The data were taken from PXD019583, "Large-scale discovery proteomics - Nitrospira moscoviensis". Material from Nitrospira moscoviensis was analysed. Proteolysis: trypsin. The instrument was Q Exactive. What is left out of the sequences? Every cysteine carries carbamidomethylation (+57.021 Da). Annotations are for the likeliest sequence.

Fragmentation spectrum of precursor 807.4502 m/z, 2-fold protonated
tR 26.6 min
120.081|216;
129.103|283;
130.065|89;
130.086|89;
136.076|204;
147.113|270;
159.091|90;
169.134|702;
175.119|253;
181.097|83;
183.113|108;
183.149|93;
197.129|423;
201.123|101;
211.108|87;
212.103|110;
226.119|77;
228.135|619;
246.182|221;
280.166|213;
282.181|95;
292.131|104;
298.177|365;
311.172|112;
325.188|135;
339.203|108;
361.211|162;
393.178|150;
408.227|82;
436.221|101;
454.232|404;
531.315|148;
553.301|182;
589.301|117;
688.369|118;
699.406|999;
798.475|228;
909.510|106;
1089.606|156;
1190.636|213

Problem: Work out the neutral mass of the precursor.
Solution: It is 1612.886 Da, since (m/z − 1.00728) × 2 gives that value.

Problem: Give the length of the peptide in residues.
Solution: It contains 15 residues.

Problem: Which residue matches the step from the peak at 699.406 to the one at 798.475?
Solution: Gap of 99.069 observed, consistent with residue mass 99.068 for valine (V).

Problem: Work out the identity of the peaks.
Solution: 147.113 y1 | 246.182 y2 | 361.211 y3 | 531.315 y5 | 699.406 y7 | 798.475 y8 | 1089.606 y10 | 1190.636 y11 | 228.135 b2 | 325.188 b3 | 688.369 b6 | 129.103 y1-H2O | 130.086 y1-NH3 | 909.510 y9-NH3 | 211.108 b2-NH3 | 169.134 int. PV-CO | 183.113 int. VT-H2O | 197.129 int. PV | 201.123 int. VT | 212.103 int. NP | 226.119 int. PAG | 280.166 int. PVT-H2O | 292.131 int. YQ | 298.177 int. PVT | 311.172 int. NPV | 339.203 int. PAGI | 393.178 int. TYQ | 454.232 int. PAGID | 553.301 int. PAGIDV | 589.301 int. PVTYQ | 136.076 imm. Y

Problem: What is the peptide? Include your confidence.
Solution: INPVTYQVPAGIDVK 0.99

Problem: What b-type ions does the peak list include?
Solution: b2, b3 and b6.

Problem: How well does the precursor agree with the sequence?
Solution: theoretical_mz=807.4485; error=+2.1 ppm.

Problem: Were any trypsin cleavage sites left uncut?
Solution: None were missed.

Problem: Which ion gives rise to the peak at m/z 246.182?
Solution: At m/z 246.182 the ion is y2, which denotes the last 2 residues (VK), charge 1+.